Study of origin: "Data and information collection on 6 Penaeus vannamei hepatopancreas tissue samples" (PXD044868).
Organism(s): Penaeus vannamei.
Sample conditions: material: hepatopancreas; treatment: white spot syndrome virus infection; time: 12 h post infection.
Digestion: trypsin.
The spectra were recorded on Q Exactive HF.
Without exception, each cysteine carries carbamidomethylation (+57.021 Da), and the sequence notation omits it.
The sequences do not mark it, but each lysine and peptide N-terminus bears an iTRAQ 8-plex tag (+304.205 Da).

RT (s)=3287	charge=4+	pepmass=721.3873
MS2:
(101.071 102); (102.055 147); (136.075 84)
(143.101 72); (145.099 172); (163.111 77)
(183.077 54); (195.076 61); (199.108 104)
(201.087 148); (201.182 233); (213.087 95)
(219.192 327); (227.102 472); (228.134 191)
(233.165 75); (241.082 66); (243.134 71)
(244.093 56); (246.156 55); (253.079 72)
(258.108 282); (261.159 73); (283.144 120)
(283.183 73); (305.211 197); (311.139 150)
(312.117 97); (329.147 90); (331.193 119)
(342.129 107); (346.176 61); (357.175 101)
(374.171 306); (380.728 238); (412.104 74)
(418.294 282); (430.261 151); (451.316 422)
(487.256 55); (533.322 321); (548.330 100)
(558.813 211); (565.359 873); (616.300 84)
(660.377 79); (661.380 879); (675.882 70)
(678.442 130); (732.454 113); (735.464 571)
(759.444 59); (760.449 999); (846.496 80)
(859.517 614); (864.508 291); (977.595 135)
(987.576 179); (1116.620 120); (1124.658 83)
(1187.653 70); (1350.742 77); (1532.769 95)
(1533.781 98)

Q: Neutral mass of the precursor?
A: 2881.520 Da, from (m/z − 1.00728) × 4.

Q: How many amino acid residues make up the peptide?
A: 20 amino acid residues.

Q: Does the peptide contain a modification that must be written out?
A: No reportable modification.

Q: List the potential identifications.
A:
1) LDQVVQEAETDPEFLEGINK: very high

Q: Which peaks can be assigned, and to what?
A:
  101.071 imm. Q
  102.055 imm. E
  183.077 EA-H2O internal
  199.108 PE-CO internal
  201.087 EA internal
  213.087 DP internal
  227.102 PE internal
  228.134 QV internal
  233.165 FL-CO internal
  243.134 LE internal
  244.093 DQ internal
  258.108 QE internal
  261.159 FL internal
  283.183 y2++
  305.211 cleaved tag
  329.147 QEA internal
  342.129 DPE internal
  357.175 VQE internal
  374.171 PEF internal
  418.294 b1
  451.316 y1
  487.256 PEFL internal
  533.322 b2
  548.330 y2-NH3
  565.359 y2
  661.380 b3
  675.882 y9++
  678.442 y3
  732.454 a4
  735.464 y4
  760.449 b4
  846.496 y5-H2O
  859.517 b5
  864.508 y5
  977.595 y6
  987.576 b6
  1116.620 b7
  1124.658 y7
  1187.653 b8
  1350.742 y9
  1532.769 b11
  1533.781 b11 M+1

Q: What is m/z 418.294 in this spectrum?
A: m/z 418.294 is assigned as b1, that is, the first residue (L), charge 1+.